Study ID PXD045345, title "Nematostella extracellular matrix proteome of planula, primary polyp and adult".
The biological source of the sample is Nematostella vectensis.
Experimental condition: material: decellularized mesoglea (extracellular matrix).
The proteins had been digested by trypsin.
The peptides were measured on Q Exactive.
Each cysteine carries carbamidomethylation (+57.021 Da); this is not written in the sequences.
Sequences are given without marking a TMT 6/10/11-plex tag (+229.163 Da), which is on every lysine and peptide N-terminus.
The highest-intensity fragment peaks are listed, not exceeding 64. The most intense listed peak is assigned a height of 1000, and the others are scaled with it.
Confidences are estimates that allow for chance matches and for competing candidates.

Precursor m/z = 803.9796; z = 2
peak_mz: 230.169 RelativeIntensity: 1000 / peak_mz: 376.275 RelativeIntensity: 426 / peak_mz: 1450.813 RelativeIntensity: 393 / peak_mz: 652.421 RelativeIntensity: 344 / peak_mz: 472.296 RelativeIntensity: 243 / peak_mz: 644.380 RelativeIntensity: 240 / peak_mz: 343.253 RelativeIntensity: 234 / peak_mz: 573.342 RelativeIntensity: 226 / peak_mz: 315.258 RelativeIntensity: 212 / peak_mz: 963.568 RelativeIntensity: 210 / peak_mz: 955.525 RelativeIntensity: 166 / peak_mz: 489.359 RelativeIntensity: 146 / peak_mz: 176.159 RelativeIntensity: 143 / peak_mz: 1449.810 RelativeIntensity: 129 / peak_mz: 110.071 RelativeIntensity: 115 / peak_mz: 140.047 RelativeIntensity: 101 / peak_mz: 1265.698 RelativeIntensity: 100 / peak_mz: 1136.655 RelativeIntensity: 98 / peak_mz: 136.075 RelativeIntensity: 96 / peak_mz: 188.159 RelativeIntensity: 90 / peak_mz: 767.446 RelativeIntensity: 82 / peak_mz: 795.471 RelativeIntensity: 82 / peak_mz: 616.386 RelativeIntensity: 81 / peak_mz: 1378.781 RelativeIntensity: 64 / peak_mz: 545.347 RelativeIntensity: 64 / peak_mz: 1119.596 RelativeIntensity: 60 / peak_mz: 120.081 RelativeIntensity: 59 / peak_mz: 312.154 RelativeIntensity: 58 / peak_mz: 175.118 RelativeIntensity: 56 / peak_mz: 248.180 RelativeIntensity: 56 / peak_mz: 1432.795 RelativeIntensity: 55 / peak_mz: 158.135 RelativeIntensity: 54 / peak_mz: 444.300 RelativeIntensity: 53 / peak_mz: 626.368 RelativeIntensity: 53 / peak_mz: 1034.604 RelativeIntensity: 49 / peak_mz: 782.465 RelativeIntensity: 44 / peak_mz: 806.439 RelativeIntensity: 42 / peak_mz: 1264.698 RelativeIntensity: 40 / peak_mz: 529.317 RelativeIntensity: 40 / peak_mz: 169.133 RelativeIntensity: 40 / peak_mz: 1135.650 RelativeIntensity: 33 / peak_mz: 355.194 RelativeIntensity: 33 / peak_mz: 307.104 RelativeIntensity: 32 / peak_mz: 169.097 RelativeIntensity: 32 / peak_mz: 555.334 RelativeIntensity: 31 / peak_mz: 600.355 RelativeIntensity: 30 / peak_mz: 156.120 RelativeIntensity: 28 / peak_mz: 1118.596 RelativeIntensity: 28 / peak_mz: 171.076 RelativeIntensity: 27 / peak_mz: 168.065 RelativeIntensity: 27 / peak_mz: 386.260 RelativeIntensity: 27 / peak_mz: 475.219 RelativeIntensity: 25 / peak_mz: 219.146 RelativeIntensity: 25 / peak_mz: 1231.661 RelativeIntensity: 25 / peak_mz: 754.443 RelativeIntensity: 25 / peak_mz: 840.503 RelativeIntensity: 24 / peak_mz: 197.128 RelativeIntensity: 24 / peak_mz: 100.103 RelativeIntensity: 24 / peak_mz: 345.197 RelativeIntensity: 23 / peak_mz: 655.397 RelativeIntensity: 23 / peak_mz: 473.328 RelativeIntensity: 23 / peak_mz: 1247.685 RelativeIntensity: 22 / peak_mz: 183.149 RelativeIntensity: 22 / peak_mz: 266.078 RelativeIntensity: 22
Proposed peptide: IETAPVDYLK (99%)
Formula: C69[13C]8H125N13[15N]2O21 | Monoisotopic mass: 1605.9384 Da | Share of listed intensity explained: 66% | Protein match: Annexin (NEMVEDRAFT_v1g143406, A7T2R2) | Residues: 31-40
Peak annotations: y1 (376.275), y2 (489.359), y3 (652.421), y4 (767.446), y6 (963.568), y7 (1034.604), y8 (1135.650), y9 (1264.698), b1 (343.253), b2 (472.296), b3 (573.342), b4 (644.380), b6 (840.503), b7 (955.525), b8 (1118.596), b3-18 (555.334), b4-18 (626.368), a1 (315.258), a2 (444.300), a3 (545.347), a4 (616.386), internal AP (169.097), internal PV-28 (169.133), internal PV (197.128), internal PVD (312.154), internal PVDY (475.219), immonium Y (136.075), tag ion (230.169)